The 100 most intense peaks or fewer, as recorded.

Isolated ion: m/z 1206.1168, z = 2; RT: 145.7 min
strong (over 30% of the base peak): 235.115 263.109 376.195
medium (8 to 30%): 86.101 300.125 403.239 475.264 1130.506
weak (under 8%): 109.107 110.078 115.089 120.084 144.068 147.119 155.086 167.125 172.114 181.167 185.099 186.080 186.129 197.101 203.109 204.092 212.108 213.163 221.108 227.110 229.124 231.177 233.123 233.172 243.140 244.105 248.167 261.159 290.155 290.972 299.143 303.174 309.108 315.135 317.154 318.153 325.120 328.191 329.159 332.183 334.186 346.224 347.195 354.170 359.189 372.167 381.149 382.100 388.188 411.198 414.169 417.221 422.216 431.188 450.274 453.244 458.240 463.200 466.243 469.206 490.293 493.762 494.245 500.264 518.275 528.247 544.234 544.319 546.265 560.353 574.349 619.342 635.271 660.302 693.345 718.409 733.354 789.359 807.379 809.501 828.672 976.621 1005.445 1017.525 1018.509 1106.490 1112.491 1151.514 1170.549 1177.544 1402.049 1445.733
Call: DFLVLPGYIDFNPSDVELETK [fairly confident]
Modifications: none | Chemical formula: C112H167N23O36 | Mass error: +10.2 ppm | Share of listed intensity explained: 59% | Backbone bonds with an ion: 9 of 20 | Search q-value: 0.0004 | Measured neutral mass: 2410.219 Da | Stretches of unproven order: D1-F2, L5-N12, P13-D15, L18-E19
Fragment assignments: 86.10 immonium L/I, 120.08 immonium F, 147.12 y1, 155.09 int PG, 185.10 int PS, 212.11 int NP, 213.16 int LV, 229.12 int ID, 235.12 a2, 243.14 int EL, 248.17 y2, 263.11 b2, 299.14 int NPS, 300.13 int PSD, 318.15 int PGY, 334.19 int GYI, 376.20 b3, 414.17 int NPSD, 431.19 int SDVE, 475.26 b4, 490.29 y4, 528.25 int PSDVE, 546.27 int PGYID, 619.34 y5, 693.35 int PGYIDF, 718.41 y6, 1017.53 y9

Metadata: Enzymatic digestion was performed using trypsin. The peptides were measured on Q Exactive.